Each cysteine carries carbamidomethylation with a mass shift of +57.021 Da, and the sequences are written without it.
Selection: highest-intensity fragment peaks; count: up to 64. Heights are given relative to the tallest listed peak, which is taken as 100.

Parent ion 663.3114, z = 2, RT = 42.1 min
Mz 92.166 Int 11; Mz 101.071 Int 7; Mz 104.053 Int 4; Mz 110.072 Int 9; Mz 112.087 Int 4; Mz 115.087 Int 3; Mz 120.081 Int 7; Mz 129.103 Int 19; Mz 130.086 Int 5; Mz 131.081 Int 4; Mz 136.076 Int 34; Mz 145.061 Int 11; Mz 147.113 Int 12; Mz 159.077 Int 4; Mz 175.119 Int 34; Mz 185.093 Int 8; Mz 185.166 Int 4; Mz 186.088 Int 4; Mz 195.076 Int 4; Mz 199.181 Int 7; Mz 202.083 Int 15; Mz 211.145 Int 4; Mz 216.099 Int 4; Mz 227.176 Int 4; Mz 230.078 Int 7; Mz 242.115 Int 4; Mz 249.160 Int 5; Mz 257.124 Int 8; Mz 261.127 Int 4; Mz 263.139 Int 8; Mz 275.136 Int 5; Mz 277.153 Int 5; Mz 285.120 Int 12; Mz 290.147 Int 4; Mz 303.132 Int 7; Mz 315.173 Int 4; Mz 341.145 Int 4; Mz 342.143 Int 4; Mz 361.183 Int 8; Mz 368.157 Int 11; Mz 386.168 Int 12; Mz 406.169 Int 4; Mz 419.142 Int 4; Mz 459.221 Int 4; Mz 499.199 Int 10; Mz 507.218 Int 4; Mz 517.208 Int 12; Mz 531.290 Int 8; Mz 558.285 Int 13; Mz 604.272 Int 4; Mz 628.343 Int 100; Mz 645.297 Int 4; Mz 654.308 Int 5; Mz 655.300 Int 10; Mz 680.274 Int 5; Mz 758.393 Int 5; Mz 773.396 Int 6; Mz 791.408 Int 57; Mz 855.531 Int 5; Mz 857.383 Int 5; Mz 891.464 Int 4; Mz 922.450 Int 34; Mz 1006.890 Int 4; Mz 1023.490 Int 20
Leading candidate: SGGTTMYPGIADR (possible); or SGGTTMYPGLADR (possible)
The I/L forms fit the peaks equally well.
Measured neutral mass: 1324.608 Da
Peaks accounted for (best match):
immonium M 104.053
immonium R-NH3 112.087
internal GT-CO 131.081
immonium Y 136.076
b_2 145.061
internal GT 159.077
y_1 175.119
b_3 202.083
internal GGT 216.099
a_4 275.136
b_4-H2O 285.120
y_2 290.147
b_4 303.132
y_3 361.183
b_5-H2O 386.168
b_6-H2O 517.208
y_5 531.290
y_6 628.343
prec-H2O 2+ 654.308
b_7-H2O 680.274
y_7-H2O 773.396
y_7 791.408
y_8 922.450
y_9 1023.490

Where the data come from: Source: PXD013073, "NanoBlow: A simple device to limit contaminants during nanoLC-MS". In terms of species, the sample is from Mus musculus. Recorded for this sample: material: brain tryptic digest; dose: 100 ng peptide injected. Protease: trypsin. Spectra were recorded on Q Exactive using HCD fragmentation.